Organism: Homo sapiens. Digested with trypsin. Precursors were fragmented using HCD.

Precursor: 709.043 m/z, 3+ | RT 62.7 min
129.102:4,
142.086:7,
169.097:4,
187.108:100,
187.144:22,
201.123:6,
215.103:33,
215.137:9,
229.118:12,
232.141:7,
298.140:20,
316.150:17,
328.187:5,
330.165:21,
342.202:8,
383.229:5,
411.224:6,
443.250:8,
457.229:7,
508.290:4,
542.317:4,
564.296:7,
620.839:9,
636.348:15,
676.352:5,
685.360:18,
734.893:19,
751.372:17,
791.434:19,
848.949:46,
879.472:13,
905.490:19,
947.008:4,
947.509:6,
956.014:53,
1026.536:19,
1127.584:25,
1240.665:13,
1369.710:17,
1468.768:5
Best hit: DVTLDLVELTFKDQYIGR
Posterior probability: 99%
PTMs: none
Monoisotopic mass: 2124.1103 Da
Intensity explained: 96%
Bonds covered: 14 of 17
Protein match: GATOR1 complex protein DEPDC5 (DEPDC5, O75140)
Position in protein: 94-111
Precursor neutral mass: 2124.107 Da
Order not fixed by the main ion series: D1-V2, Y15-I16, G17-R18
Fragment matches:
a2: 187.108
int. TL-CO: 187.144
int. VT: 201.123
b2: 215.103
int. TL: 215.137
int. LD: 229.118
y2: 232.141
b3-H2O: 298.140
b3: 316.150
int. DLV: 328.187
int. TLD: 330.165
int. LDL: 342.202
b4-H2O: 411.224
int. TLDL: 443.250
int. DLVE: 457.229
y4: 508.290
y9^2: 564.296
y10^2: 620.839
y5: 636.348
y11-H2O^2: 676.352
y11^2: 685.360
y12^2: 734.893
y6: 751.372
y13^2: 791.434
y14^2: 848.949
y7: 879.472
y15^2: 905.490
y16-H2O^2: 947.008
y16-H2O^2 iso1: 947.509
y16^2: 956.014
y8: 1026.536
y9: 1127.584
y10: 1240.665
y11: 1369.710
y12: 1468.768